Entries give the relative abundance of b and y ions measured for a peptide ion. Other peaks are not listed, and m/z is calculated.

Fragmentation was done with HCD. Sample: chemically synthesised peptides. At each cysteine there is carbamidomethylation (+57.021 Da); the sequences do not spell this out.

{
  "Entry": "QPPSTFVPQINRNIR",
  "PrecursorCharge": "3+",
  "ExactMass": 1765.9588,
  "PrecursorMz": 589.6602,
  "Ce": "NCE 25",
  "mz_values": [771.43, 628.86, 505.80, 722.90, 679.39, 555.33, 175.12, 226.12],
  "intensity_values": [100, 43, 21, 21, 16, 15, 1, 1],
  "ann": ["y13++", "y10++", "y8++", "y12++", "y11++", "y9++", "y1", "b2"]
}

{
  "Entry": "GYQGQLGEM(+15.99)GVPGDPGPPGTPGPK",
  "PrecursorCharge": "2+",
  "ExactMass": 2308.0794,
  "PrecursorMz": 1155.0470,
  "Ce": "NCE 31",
  "mz_values": [904.49, 1173.59, 398.24, 750.41, 1136.50, 1329.68, 1662.78, 349.15, 534.23, 807.44, 244.17, 647.31, 653.36, 833.38, 301.19, 221.09],
  "intensity_values": [100, 75, 24, 19, 7, 7, 6, 3, 3, 2, 2, 2, 2, 2, 2, 1],
  "ann": ["y10", "y13", "y4", "y8", "b11", "y15", "y18", "b3", "b5", "y9", "y2", "b6", "y7", "b8", "y3", "b2"]
}

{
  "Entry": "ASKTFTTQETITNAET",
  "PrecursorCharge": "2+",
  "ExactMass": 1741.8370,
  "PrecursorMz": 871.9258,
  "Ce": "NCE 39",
  "mz_values": [120.07, 388.22, 287.17, 535.29, 636.34, 159.08, 737.38, 994.48, 1095.53, 865.44, 548.27, 812.40, 497.75, 1006.47, 1208.62, 320.15, 836.41, 434.19],
  "intensity_values": [100, 92, 50, 40, 39, 33, 29, 27, 21, 19, 11, 9, 8, 8, 7, 7, 5, 3],
  "ann": ["y1", "b4", "b3", "b5", "b6", "b2", "b7", "b9", "b10", "b8", "b10++", "b15++", "b9++", "y9", "b11", "y3", "y15++", "y4"]
}

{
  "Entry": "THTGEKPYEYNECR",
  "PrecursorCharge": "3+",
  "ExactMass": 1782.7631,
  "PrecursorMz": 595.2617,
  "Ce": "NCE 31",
  "mz_values": [239.11, 1130.46, 773.34, 741.30, 722.81, 870.34, 335.15, 1033.40, 578.24, 565.73, 629.78, 340.16],
  "intensity_values": [100, 83, 81, 42, 28, 23, 21, 20, 18, 17, 12, 9],
  "ann": ["b2", "y8", "y12++", "y5", "y11++", "y6", "y2", "y7", "y4", "y8++", "y9++", "b3"]
}

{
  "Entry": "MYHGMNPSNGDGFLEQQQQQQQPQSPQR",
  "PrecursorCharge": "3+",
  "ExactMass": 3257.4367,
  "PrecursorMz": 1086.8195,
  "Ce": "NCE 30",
  "mz_values": [712.37, 400.23, 734.27, 487.26, 840.43, 968.49, 1096.55, 1224.61, 1352.67, 175.12, 1408.54, 1032.40, 620.23, 432.17, 1204.45, 1650.67, 615.32, 1261.47, 489.19, 356.69, 1521.62, 631.24, 1089.42, 1017.93, 704.77, 918.36, 825.84, 1480.73, 303.18, 1081.95, 761.32, 831.33, 953.90],
  "intensity_values": [100, 31, 20, 19, 18, 14, 12, 9, 7, 6, 5, 5, 5, 4, 4, 3, 3, 3, 3, 3, 3, 2, 2, 2, 1, 1, 1, 1, 1, 1, 1, 1, 1],
  "ann": ["y6", "y3", "b6", "y4", "y7", "y8", "y9", "y10", "y11", "y1", "b13", "b9", "b5", "b3", "b11", "b15", "y5", "b12", "b4", "y6++", "b14", "b12++", "b10", "b18++", "b13++", "b8", "b15++", "y12", "y2", "b19++", "b14++", "b7", "b17++"]
}

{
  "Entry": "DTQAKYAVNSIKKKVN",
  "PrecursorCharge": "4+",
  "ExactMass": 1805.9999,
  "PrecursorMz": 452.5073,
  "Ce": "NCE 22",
  "mz_values": [530.98, 488.30, 550.84, 515.32, 632.37, 217.08, 564.66, 525.97, 465.79, 133.06, 558.99, 421.92, 416.18, 464.62, 544.27, 272.64, 707.34, 345.14, 367.56, 389.69, 354.17],
  "intensity_values": [100, 43, 26, 25, 23, 18, 18, 16, 13, 8, 8, 8, 6, 6, 3, 3, 3, 3, 2, 2, 2],
  "ann": ["y14+++", "y13+++", "y10++", "y9++", "y11++", "b2", "y15+++", "b14+++", "y8++", "y1", "b15+++", "y11+++", "b4", "y12+++", "b5", "b5++", "b6", "b3", "y10+++", "b7++", "b6++"]
}

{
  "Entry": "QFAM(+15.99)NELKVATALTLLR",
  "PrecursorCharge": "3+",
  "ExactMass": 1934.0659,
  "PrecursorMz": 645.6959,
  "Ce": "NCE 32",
  "mz_values": [858.54, 787.50, 615.42, 502.33, 686.46, 957.61, 830.48, 175.12, 401.29, 794.96, 543.36, 276.13, 1085.70, 288.20, 850.38, 904.01, 599.90, 347.17, 1198.79, 664.42, 308.21, 978.47, 1327.83],
  "intensity_values": [100, 92, 62, 59, 54, 51, 39, 23, 19, 17, 11, 10, 10, 9, 8, 8, 6, 3, 3, 3, 3, 2, 2],
  "ann": ["y8", "y7", "y5", "y4", "y6", "y9", "y15++", "y1", "y3", "y14++", "y10++", "b2", "y10", "y2", "b7", "y16++", "y11++", "b3", "y11", "y12++", "y5++", "b8", "y12"]
}

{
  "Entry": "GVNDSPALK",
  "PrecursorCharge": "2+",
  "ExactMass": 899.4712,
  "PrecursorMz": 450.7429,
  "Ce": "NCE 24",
  "mz_values": [744.39, 157.10, 630.35, 372.70, 515.32, 428.29, 271.14, 147.11, 422.23, 386.17, 260.20, 754.37, 473.20, 331.23, 214.65],
  "intensity_values": [100, 33, 19, 18, 15, 9, 5, 5, 3, 2, 2, 1, 1, 1, 1],
  "ann": ["y7", "b2", "y6", "y7++", "y5", "y4", "b3", "y1", "y8++", "b4", "y2", "b8", "b5", "y3", "y4++"]
}

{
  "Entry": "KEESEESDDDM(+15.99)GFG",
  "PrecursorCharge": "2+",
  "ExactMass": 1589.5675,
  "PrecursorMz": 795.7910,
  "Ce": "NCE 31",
  "mz_values": [1368.47, 223.11, 1164.42, 732.30, 1049.39, 582.71, 934.36, 603.26, 1311.45, 684.74, 819.34, 656.23, 280.13, 525.20, 387.19, 474.22, 258.14, 427.16],
  "intensity_values": [100, 70, 67, 56, 38, 36, 35, 34, 28, 26, 26, 24, 23, 20, 16, 15, 11, 10],
  "ann": ["b12", "y2", "b10", "b6", "b9", "b10++", "b8", "b5", "b11", "b12++", "b7", "b11++", "y3", "b9++", "b3", "b4", "b2", "y4"]
}

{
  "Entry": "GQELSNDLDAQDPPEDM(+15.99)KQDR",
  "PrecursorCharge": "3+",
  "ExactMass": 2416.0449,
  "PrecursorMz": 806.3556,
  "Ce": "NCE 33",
  "mz_values": [566.26, 1131.51, 186.09, 315.13, 517.73, 175.12, 1034.46, 693.33, 995.43, 1246.54, 428.21, 418.20, 723.32, 972.43, 808.36, 780.83, 937.40, 837.38, 1051.97, 546.30, 1445.63, 1116.49, 347.17, 290.15],
  "intensity_values": [100, 68, 63, 47, 18, 14, 11, 11, 8, 8, 7, 6, 5, 5, 5, 4, 3, 3, 3, 3, 3, 2, 2, 2],
  "ann": ["y9++", "y9", "b2", "b3", "y8++", "y1", "y8", "y5", "y17++", "y10", "b4", "y3", "y12++", "b9", "y6", "y13++", "y7", "y14++", "y18++", "y4", "y12", "y19++", "y5++", "y2"]
}

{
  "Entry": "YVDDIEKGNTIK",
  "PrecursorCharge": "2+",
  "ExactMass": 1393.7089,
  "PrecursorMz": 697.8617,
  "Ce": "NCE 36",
  "mz_values": [1132.58, 532.31, 789.45, 263.14, 660.40, 493.19, 147.11, 902.53, 1017.56, 566.80, 378.17, 616.33, 260.20, 509.28, 475.29, 361.24, 1231.65, 451.77, 1034.48, 1135.53, 606.28, 920.44, 735.32, 863.41],
  "intensity_values": [100, 72, 70, 66, 64, 50, 46, 35, 32, 29, 25, 19, 16, 13, 13, 12, 9, 8, 7, 7, 5, 3, 2, 1],
  "ann": ["y10", "y5", "y7", "b2", "y6", "b4", "y1", "y8", "y9", "y10++", "b3", "y11++", "y2", "y9++", "y4", "y3", "y11", "y8++", "b9", "b10", "b5", "b8", "b6", "b7"]
}

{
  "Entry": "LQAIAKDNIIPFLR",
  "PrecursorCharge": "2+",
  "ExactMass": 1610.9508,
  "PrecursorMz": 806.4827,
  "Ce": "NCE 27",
  "mz_values": [532.32, 313.19, 1186.69, 685.91, 987.56, 242.15, 1115.66, 1080.64, 872.54, 1370.82, 645.41, 426.27, 650.39, 749.94, 497.31, 175.12, 593.85, 740.43, 1299.78, 967.56, 558.33, 758.49, 854.47, 625.40, 1437.85, 435.27, 288.20, 1324.76],
  "intensity_values": [100, 92, 71, 70, 59, 49, 42, 33, 27, 25, 25, 24, 23, 22, 15, 15, 15, 15, 14, 13, 12, 9, 6, 6, 4, 3, 3, 1],
  "ann": ["y4", "b3", "y10", "y12++", "y8", "b2", "y9", "b10", "y7", "y12", "y5", "b4", "y11++", "y13++", "b5", "y1", "y10++", "b7", "y11", "b9", "y9++", "y6", "b8", "b6", "b13", "y3", "y2", "b12"]
}

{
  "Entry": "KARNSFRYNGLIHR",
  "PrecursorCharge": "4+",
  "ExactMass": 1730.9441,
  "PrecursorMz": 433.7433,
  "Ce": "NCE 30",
  "mz_values": [535.29, 312.18, 425.26, 597.81, 175.12, 654.35, 631.84, 213.13, 398.88, 156.59, 421.56, 511.61, 710.89, 688.86, 569.30, 538.35, 512.28, 588.33, 519.95, 595.37, 557.32, 514.79, 379.87, 269.68, 430.75, 298.19, 200.14, 178.62],
  "intensity_values": [100, 92, 82, 60, 45, 32, 25, 22, 15, 13, 10, 10, 8, 6, 5, 4, 4, 4, 3, 3, 2, 2, 2, 2, 2, 2, 1, 1],
  "ann": ["y13+++", "y2", "y3", "b10++", "y1", "b11++", "y10++", "y3++", "b10+++", "y2++", "y10+++", "y12+++", "b12++", "y11++", "b9++", "y4", "b8++", "y9++", "b13+++", "y5", "b5", "y8++", "b9+++", "y4++", "b7++", "y5++", "b2", "b3++"]
}

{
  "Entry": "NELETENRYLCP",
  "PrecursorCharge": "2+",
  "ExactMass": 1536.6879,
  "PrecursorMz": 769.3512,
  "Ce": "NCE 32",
  "mz_values": [244.09, 276.10, 357.18, 1262.60, 1052.48, 1181.53, 116.07, 822.39, 1294.61, 1149.52],
  "intensity_values": [100, 62, 61, 61, 54, 46, 45, 20, 18, 16],
  "ann": ["b2", "y2", "b3", "b10", "y8", "y9", "y1", "y6", "y10", "b9"]
}